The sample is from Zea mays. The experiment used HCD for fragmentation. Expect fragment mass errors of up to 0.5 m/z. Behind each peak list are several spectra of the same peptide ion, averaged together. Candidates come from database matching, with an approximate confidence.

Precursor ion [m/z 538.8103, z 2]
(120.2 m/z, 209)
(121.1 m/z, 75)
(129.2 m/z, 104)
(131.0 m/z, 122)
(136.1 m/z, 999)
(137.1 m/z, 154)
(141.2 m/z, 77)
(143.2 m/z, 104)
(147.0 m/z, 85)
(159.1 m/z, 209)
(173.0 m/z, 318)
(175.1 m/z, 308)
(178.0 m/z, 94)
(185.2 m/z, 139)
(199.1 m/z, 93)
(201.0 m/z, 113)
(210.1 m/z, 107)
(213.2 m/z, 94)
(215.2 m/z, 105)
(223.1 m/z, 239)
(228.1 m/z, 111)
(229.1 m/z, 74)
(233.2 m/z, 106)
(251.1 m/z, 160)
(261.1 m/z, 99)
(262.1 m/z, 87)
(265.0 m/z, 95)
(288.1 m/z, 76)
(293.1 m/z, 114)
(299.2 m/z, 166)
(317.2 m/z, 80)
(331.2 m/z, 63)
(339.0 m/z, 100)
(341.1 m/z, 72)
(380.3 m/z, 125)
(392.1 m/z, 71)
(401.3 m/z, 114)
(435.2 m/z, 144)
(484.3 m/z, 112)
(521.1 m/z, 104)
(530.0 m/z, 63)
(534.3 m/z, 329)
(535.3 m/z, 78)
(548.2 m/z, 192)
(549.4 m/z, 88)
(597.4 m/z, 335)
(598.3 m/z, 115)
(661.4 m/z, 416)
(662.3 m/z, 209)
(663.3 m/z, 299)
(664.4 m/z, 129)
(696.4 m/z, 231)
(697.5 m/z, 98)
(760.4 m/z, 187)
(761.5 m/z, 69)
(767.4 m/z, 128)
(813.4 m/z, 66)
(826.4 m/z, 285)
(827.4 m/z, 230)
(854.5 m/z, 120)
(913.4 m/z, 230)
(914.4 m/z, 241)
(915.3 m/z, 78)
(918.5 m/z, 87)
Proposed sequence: GTSAVLM(ox)LLR
Chance of being right: 99%
PTMs: oxidation on M7; Calculated monoisotopic mass: 1075.6060 Da; Share of listed intensity explained: 25%; Cleavages seen: 7 of 9; Order taken from the database: G1-T2, S3-A4
Assignments: 175.1 [y1], 288.1 [y2], 401.3 [y3], 548.2 [y4], 661.4 [y5], 331.2 [y5^2], 760.4 [y6], 918.5 [y8], 159.1 [b2], 317.2 [b4], 813.4 [y7-H2O], 141.2 [b2-H2O], 228.1 [b3-H2O], 299.2 [b4-H2O], 131.0 [a2], 549.4 [y4 iso1], 662.3 [y5 iso1]